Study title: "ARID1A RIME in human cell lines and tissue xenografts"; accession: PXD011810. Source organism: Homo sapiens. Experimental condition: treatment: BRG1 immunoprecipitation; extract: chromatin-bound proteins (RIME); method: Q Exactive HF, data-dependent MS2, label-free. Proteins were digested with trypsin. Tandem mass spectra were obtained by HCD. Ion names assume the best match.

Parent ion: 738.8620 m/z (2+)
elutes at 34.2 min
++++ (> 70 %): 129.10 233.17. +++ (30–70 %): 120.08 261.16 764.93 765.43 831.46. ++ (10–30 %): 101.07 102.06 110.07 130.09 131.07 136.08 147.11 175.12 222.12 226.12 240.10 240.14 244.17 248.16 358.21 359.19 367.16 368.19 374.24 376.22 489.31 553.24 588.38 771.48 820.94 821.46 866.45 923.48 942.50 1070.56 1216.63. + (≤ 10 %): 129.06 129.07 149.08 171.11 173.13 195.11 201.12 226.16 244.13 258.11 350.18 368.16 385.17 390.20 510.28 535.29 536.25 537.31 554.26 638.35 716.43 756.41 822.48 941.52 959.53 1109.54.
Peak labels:
* 101.07 = imm(Q)
* 102.06 = imm(E)
* 129.10 = y1-H2O
* 130.09 = y1-NH3
* 136.08 = imm(Y)
* 147.11 = y1
* 222.12 = b2-H2O
* 240.14 = b2
* 244.13 = y2-NH3
* 261.16 = y2
* 350.18 = b3-H2O
* 368.19 = b3
* 374.24 = y3
* 536.25 = b5-H2O
* 537.31 = y4
* 554.26 = b5
* 638.35 = y5
* 866.45 = y7
* 923.48 = y8
* 1109.54 = y10
Candidates:
- (-17.03)-QKQGEGPMTYLNK | high
Mods: cyclisation to pyroglutamate on the N-terminus
Calculated mass: 1475.7079 Da
Species: Homo sapiens
Order not fixed by the main ion series: Q1-K2, G4-E5, P7-M8